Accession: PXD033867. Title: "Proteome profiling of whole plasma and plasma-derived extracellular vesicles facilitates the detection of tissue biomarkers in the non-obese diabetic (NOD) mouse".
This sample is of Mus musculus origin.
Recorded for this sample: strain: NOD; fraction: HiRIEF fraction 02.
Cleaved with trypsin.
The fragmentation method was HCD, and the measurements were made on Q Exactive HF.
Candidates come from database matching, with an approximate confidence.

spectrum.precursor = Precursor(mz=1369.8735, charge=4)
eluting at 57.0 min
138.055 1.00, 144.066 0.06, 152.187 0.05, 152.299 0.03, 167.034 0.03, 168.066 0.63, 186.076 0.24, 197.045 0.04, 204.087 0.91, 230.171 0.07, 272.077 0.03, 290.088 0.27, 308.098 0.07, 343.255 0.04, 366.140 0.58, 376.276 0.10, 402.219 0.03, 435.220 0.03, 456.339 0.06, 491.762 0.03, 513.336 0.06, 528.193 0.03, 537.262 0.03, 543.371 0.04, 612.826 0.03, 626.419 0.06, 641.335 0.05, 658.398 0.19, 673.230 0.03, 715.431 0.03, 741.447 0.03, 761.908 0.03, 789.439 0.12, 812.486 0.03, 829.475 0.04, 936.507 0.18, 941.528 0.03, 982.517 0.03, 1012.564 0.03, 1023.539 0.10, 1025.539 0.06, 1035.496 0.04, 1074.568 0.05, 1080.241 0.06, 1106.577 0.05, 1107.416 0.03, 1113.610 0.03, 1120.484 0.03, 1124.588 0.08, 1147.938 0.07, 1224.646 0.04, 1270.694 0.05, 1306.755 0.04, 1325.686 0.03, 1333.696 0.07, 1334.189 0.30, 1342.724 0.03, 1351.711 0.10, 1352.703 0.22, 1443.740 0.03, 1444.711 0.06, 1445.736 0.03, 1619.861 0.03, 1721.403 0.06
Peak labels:
376.276 y1
513.336 y2
626.419 y3
741.447 y4
812.486 y5
941.528 y6
1012.564 y7
1113.610 y8
1342.724 y10
402.219 b2
435.220 b6²⁺
982.517 b7
491.762 b7²⁺
1224.646 b9
612.826 b9²⁺
641.335 b10²⁺
761.908 b12²⁺
1325.686 y10-NH3
138.055 oxonium HexNAc fragment
144.066 oxonium HexNAc fragment
168.066 oxonium HexNAc-2H2O
186.076 oxonium HexNAc-H2O
204.087 oxonium HexNAc
290.088 oxonium NeuGc-H2O
308.098 oxonium NeuGc
366.140 oxonium HexHexNAc
528.193 oxonium Hex2HexNAc
1080.241 Y0³⁺
1147.938 Y1³⁺
1619.861 Y0²⁺
1721.403 Y1²⁺
230.171 cleaved tag
Best candidate: (+229.16)-GDTHTQILEGLQFN(+2236.76)LTQTAEADIHK(+229.16) at M+1
Confidence: fairly confident
Modifications: a TMT 6/10/11-plex tag on the N-terminus, an N-glycan of composition HexNAc4Hex5NeuGc2 on N14 and a TMT 6/10/11-plex tag on K25
Formula: C220[13C]8H366N42[15N]2O109
Calculated mass: 5474.4658 Da
Explained intensity: 68%
Backbone bonds with an ion: 15 of 24
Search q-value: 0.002
Taxon: Mus musculus
Neutral mass: 5475.465 Da (M+1 peak)
Order not fixed by the main ion series: G1-D2, T3-Q6, L8-E9, L11-Q12, F13-L15, T16-Q17